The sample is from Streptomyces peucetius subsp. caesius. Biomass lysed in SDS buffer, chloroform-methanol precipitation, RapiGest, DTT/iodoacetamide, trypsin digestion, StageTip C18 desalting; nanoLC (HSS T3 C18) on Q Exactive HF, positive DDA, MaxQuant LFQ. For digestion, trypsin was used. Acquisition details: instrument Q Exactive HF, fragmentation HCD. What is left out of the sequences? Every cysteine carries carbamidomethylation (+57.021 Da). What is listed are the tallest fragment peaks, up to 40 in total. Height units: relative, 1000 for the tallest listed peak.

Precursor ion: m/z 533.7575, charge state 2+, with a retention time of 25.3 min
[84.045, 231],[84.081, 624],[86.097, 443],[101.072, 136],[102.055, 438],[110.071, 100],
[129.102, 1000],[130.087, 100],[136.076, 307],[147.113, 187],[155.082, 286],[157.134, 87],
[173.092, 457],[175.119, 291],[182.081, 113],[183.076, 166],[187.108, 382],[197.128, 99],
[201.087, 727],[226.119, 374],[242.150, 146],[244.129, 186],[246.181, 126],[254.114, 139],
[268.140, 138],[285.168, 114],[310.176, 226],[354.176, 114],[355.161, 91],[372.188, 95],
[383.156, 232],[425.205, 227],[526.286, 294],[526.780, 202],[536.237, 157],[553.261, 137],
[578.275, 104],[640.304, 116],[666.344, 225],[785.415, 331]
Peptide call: EAAEIQDKY, 0.99
Modified residues: none | Molecular formula: C46H71N11O18 | Calculated monoisotopic mass: 1065.4979 Da | Mass error: +2.4 ppm | Intensity explained: 54% | Bond coverage: 6 of 8 | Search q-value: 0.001 | Measured neutral mass: 1065.500 Da | Peptide ends: one end was not made by the enzyme | Order taken from the database: E1-A2, A3-E4
Peak annotations: 182.081 -> y1; 310.176 -> y2; 425.205 -> y3; 553.261 -> y4; 666.344 -> y5; 201.087 -> b2; 536.237 -> y4-NH3; 183.076 -> b2-H2O; 254.114 -> b3-H2O; 383.156 -> b4-H2O; 102.055 -> a1; 173.092 -> a2; 244.129 -> a3; 242.150 -> internal IQ; 372.188 -> internal QDK; 84.045 -> Imm-E-H2O; 84.081 -> Imm-K-NH3; 86.097 -> Imm-L/I; 101.072 -> Imm-Q; 136.076 -> Imm-Y